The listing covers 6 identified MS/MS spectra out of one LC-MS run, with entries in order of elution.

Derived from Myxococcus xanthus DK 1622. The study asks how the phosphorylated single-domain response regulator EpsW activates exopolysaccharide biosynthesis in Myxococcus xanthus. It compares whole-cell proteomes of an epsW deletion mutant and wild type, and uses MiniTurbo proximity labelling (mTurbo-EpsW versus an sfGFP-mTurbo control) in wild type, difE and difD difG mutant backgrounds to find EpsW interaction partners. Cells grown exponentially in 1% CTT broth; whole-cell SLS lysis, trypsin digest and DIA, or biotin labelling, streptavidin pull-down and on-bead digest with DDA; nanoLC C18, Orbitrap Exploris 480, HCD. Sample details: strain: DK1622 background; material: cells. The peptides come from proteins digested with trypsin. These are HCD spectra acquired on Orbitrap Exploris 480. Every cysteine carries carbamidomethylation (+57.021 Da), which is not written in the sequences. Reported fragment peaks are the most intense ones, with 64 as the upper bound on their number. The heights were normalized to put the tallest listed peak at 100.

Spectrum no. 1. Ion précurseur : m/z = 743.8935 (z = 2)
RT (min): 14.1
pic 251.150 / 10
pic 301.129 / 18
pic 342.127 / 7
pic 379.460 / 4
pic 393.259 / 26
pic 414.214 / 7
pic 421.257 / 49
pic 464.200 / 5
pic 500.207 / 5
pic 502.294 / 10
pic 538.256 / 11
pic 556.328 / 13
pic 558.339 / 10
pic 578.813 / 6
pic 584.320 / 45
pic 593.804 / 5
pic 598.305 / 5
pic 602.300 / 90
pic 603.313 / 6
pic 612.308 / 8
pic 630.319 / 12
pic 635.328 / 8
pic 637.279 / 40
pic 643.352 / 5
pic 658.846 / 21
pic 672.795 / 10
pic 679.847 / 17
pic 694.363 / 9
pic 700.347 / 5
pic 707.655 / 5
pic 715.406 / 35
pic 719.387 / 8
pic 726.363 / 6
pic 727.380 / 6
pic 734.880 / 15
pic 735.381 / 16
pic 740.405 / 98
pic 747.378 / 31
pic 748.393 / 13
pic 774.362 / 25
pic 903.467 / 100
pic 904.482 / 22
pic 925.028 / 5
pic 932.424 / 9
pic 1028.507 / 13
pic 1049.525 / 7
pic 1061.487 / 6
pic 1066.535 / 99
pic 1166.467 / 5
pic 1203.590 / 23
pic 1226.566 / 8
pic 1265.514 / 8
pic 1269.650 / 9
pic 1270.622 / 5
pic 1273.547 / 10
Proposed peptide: VAIHYYPPRGDAK
Probability correct: 99%
Peak identities: 903.467 = y8, 1066.535 = y9, 740.405 = y7, 602.300 = y10++, 421.257 = b4, 584.320 = b5, 747.378 = b6, 393.259 = a4, 1203.590 = y10, 658.846 = y11++, 301.129 = internal HY, 735.381 = precursor-NH3++, 734.880 = precursor-H2O++, 556.328 = a5, 251.150 = internal IH, 694.363 = y12++, 1269.650 = b11, 719.387 = a6, 635.328 = b11++, 1049.525 = y9-NH3, 414.214 = internal IHY, 643.352 = y6

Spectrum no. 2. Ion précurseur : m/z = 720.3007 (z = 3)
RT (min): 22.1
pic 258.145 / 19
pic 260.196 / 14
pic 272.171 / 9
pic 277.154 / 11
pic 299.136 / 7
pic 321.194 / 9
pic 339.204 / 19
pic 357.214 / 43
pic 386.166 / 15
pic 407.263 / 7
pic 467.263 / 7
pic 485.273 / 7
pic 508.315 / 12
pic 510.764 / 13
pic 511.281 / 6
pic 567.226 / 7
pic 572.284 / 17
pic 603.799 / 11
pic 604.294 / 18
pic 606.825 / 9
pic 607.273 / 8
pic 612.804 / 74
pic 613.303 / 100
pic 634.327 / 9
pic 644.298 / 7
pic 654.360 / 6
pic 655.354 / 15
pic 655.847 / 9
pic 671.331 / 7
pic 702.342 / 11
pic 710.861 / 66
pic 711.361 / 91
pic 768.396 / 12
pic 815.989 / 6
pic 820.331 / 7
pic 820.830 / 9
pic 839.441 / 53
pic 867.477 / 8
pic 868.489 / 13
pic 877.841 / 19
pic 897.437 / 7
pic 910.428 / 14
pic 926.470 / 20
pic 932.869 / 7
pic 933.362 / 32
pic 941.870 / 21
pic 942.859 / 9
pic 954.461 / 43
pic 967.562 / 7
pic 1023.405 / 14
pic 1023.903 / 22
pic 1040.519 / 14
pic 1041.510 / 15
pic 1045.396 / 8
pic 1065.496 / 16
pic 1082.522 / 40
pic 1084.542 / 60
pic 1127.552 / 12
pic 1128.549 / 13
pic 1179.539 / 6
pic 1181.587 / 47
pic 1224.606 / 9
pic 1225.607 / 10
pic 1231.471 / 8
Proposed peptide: IYQDAEAHWDAYEMCEK
Probability correct: 90%
Peak identities: 933.362 = b15-H2O++, 1023.903 = y16++ iso1, 941.870 = y15++, 877.841 = y14++, 258.145 = y2-H2O, 1023.405 = y16++, 277.154 = b2, 820.830 = y13++ iso1, 1231.471 = y9, 1045.396 = y8, 820.331 = y13++, 567.226 = y4, 932.869 = y15-H2O++
Probable second peptide in the scan: EKVQGEMETFLK (2+), giving 260.196 = y2, 357.214 = b3, 407.263 = y3, 485.273 = b4, 508.315 = y4, 671.331 = b6, 768.396 = y6, 897.437 = y7, 954.461 = y8, 1082.522 = y9, 1179.539 = b10, 1181.587 = y10

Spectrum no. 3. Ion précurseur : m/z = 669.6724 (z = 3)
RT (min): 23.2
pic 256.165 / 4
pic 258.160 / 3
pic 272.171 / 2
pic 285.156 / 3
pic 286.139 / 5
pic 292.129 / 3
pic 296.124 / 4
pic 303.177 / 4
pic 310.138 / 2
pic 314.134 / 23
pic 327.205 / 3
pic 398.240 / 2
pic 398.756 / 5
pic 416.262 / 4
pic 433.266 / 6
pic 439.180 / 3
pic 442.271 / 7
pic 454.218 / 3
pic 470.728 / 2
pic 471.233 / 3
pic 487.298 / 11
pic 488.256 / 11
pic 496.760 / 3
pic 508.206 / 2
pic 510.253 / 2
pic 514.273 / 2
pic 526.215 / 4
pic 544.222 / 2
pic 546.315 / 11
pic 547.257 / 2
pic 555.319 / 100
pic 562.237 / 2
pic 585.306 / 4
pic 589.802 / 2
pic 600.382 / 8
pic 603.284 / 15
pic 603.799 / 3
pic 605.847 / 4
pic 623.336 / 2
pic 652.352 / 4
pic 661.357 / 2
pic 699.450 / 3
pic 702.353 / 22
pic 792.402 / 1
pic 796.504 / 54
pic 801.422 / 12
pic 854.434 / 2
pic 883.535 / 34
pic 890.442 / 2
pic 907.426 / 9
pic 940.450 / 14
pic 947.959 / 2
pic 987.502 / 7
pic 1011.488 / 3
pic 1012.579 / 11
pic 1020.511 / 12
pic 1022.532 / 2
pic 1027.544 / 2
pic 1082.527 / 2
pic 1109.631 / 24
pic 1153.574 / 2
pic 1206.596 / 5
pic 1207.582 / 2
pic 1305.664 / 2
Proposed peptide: IDAPSHSQALWVVDGQQR
Probability correct: 90%
Peak identities: 702.353 = y6, 603.284 = y5, 801.422 = y7, 1020.511 = b10, 488.256 = y4, 907.426 = b9, 987.502 = y8, 1206.596 = b11, 303.177 = y2, 603.799 = b11++, 454.218 = b9++, 471.233 = y4-NH3, 1305.664 = b12, 854.434 = y15++

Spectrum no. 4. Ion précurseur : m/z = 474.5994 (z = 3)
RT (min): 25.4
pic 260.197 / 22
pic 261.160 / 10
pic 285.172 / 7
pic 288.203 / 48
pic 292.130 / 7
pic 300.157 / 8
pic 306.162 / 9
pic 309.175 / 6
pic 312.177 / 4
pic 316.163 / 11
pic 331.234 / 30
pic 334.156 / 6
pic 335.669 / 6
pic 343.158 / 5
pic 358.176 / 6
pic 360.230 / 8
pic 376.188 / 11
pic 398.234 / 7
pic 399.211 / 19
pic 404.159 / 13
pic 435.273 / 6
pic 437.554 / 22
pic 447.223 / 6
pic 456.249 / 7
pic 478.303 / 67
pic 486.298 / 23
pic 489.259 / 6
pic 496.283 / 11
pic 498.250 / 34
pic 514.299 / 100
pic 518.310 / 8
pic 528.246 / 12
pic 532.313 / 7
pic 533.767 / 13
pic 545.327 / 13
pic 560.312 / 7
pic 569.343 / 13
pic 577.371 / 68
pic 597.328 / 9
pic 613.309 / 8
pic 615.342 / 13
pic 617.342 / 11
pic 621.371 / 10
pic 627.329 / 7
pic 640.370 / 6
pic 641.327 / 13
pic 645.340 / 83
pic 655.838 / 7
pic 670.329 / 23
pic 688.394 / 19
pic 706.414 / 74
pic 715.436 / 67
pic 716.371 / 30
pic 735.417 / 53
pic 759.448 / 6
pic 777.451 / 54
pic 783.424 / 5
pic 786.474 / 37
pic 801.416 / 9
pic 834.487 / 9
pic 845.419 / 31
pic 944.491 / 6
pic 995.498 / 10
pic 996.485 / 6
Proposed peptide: KLASGGMAEVFLAK
Probability correct: 90%
Peak identities: 514.299 = b6, 645.340 = b7, 706.414 = y6, 577.371 = y5, 478.303 = y4, 777.451 = y7, 845.419 = b9, 331.234 = y3, 716.371 = b8, 617.342 = a7, 376.188 = internal EVF, 496.283 = b6-H2O, 261.160 = internal FL, 300.157 = internal AEV, 360.230 = internal VFL, 627.329 = b7-H2O, 759.448 = y7-H2O, 358.176 = internal EVF-H2O, 447.223 = internal AEVF, 944.491 = b10
Probable second peptide in the scan: IPFAPDIGDVSHR (3+), giving 312.177 = y2, 399.211 = y3, 613.309 = y5, 641.327 = b6, 670.329 = y6, 995.498 = y9

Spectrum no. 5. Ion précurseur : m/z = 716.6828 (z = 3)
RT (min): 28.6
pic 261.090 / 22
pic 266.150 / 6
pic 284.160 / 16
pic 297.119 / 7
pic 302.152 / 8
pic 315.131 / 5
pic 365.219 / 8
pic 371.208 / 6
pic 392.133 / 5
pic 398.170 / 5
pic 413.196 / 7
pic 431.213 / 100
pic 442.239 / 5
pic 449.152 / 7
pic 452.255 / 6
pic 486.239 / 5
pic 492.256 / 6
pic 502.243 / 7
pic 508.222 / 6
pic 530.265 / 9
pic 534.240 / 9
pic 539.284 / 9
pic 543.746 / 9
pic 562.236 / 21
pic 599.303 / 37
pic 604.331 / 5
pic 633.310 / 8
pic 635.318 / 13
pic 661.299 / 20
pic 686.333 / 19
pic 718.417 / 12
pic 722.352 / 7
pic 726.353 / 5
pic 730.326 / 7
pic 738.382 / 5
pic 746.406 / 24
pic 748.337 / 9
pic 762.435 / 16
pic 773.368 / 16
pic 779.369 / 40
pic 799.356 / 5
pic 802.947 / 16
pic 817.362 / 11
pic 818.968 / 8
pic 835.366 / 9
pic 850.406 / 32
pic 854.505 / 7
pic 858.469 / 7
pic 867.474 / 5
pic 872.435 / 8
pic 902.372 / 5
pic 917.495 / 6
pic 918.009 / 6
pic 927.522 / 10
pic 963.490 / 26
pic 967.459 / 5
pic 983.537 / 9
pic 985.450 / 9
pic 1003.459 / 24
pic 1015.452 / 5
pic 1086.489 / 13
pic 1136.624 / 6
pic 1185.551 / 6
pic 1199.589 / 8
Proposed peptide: ALWADDSGAQAVIAGSPEAYR
Probability correct: 90%
Peak identities: 779.369 = y7, 850.406 = y8, 963.490 = y9, 1086.489 = b11, 635.318 = y5, 722.352 = y6, 1185.551 = b12, 371.208 = b3, 442.239 = b4, 1015.452 = b10

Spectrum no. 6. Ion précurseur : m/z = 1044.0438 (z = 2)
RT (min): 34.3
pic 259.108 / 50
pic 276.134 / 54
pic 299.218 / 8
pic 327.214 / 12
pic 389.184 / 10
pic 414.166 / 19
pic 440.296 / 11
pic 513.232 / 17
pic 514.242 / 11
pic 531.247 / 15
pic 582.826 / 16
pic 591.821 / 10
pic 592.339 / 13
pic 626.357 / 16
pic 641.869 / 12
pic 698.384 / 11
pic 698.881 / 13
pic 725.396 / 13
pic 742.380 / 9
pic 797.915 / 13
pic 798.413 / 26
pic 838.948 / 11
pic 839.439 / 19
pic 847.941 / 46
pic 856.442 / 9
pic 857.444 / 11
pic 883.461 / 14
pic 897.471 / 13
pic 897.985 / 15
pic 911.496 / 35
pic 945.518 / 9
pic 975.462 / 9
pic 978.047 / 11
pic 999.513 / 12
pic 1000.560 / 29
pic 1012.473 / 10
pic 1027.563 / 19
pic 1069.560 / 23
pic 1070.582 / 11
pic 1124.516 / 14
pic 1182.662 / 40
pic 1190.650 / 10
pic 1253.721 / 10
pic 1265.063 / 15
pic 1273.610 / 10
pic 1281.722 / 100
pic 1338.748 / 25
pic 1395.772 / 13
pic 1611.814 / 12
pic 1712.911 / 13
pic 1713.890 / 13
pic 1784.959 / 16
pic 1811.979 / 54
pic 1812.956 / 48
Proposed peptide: RAVLGEGDIGTLVGGSETVWA
Probability correct: 99%
Peak identities: 1281.722 = b13, 276.134 = y2, 1811.979 = b19, 847.941 = b18-H2O++, 1182.662 = b12, 911.496 = b9, 798.413 = b8, 1338.748 = b14, 1069.560 = b11, 582.826 = b12-H2O++, 626.357 = b6, 797.915 = b17-NH3++, 1395.772 = b15, 698.881 = b15++ iso1, 897.471 = b19-H2O++, 1712.911 = b18, 1611.814 = b17, 999.513 = b20++, 327.214 = b3, 440.296 = b4, 698.384 = b15++, 1253.721 = a13, 591.821 = b12++, 299.218 = a3